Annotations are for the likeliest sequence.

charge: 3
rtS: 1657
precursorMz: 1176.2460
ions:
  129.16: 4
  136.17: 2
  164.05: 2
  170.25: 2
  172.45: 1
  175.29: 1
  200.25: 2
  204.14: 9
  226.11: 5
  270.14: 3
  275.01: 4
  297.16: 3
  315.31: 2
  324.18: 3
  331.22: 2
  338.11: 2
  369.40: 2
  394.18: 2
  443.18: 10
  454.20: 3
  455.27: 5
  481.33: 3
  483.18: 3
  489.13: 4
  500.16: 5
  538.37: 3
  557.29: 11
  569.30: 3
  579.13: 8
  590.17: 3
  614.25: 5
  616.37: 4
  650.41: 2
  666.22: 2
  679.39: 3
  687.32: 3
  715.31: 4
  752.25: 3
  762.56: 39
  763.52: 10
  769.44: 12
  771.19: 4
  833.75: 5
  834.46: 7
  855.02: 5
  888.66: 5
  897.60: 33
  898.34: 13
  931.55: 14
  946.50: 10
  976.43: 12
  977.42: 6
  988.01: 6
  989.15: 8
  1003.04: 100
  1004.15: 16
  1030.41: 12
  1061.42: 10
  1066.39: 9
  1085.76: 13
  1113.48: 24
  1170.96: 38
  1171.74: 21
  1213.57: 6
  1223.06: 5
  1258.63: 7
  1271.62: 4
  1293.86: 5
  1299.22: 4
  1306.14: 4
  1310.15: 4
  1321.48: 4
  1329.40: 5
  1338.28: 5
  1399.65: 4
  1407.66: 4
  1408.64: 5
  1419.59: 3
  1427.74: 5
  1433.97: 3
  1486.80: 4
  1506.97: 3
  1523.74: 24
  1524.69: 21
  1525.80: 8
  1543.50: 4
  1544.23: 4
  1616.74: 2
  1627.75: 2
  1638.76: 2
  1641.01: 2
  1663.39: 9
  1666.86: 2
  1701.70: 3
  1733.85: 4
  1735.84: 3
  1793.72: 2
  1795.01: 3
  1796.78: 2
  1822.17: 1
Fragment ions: 204.14 (y2 +GK); 275.01 (y3 +A); 443.18 (y5 +PA); 500.16 (y6 +G); 557.29 (y7 +G); 1258.63 (y13); 1523.74 (y16 +PPA); 762.56 (y16++); 1733.85 (y18 +PL); 931.55 (y19++ +K); 226.11 (b3 +AGP); 297.16 (b4 +A); 483.18 (b5 +W); 614.25 (b6 +M); 1213.57 (b11); 897.60 (b16++); 1061.42 (b30+++); 898.34 (y10-NH3); 1113.48 (y12-NH3); 1408.64 (y15-H2O); 1066.39 (b10-H2O); 1524.69 (y16 isotope)
Peptide call: AGPAWMVTRNEGHEEKPLPPAQSQTQEGGPAAGK, 0.98
Mods: none; Elemental formula: C151H236N46O50S; Calculated mass: 3525.7059 Da; Mass error: +2.9 ppm; Intensity explained: 35%; From protein: Microtubule-associated protein 6 (Map6, Q7TSJ2); Location: 239-272; Stretches of unproven order: A1-P3, V7-E11, G12-E15, P17-L18, P19-A21, Q22-E27, G33-K34

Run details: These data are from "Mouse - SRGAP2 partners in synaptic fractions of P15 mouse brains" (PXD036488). Sample from Mus musculus. Experimental condition: strain: Swiss; material: brain synaptic membrane fraction; time: postnatal day 15; extract: co-immunoprecipitation, on-bead tryptic digest. Cleavage enzyme: trypsin. Measured on Orbitrap Fusion (HCD). Fragment tolerance: 0.5 m/z.